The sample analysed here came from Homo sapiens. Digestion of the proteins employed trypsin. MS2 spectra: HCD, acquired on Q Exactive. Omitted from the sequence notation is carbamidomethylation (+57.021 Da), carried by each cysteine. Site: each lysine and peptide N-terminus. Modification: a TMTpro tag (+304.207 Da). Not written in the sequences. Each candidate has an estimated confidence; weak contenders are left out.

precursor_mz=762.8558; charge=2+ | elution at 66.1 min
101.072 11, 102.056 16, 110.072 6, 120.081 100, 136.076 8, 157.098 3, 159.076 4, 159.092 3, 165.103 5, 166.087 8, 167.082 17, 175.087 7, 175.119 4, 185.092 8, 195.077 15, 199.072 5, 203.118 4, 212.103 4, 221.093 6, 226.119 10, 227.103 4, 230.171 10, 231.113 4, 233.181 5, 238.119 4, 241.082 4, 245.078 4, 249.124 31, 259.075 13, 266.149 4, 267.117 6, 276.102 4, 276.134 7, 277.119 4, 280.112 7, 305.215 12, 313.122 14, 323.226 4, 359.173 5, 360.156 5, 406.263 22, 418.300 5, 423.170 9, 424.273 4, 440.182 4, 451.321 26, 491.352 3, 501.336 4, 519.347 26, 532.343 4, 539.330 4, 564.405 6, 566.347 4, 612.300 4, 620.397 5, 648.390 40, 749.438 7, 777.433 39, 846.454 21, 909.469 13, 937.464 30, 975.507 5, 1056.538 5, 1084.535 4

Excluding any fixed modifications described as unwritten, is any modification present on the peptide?
Yep: oxidation on M8.

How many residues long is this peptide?
The peptide is 9 residues long.

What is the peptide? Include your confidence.
1. TLEECFQM(ox)F (prob. 99%)

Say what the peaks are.
166.087,y1+
313.122,y2+
406.263,b1+
519.347,b2+
648.390,b3+
777.433,b4+
937.464,b5+
1084.535,b6+
249.124,y2-CH4SO+
423.170,y3-H2O+
501.336,b2-H2O+
491.352,a2+
620.397,a3+
749.438,a4+
909.469,a5+
1056.538,a6+
276.102,QM(ox) internal
276.134,FQ internal
101.072,immonium Q
102.056,immonium E
120.081,immonium F
305.215,intact tag

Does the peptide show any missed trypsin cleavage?
The peptide contains none.

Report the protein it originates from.
N6-Methyl-AMP deaminase (MAPDA, Q6DHV7), residues 62 to 70.

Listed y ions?
y1 and y2.